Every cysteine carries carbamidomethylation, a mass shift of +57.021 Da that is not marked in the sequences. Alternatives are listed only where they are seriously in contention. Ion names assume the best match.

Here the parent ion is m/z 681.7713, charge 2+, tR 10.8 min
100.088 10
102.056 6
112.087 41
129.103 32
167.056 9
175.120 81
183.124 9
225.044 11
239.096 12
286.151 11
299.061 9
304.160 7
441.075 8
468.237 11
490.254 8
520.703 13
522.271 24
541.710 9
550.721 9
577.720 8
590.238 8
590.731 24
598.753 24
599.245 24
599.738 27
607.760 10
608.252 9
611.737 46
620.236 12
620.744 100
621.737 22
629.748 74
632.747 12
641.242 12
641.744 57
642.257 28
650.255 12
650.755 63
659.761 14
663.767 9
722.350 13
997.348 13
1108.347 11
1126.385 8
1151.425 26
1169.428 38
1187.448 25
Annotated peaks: no assignments
Best candidate: unknown

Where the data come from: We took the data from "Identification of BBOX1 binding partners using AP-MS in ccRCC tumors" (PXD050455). The sample was prepared from Homo sapiens. Recorded for this sample: material: cell-derived xenograft tumor; extract: HA-agarose immunoprecipitate, tryptic digest. Proteins were cut into peptides with trypsin. The mass spectrometer used was Q Exactive HF, with HCD as the fragmentation method.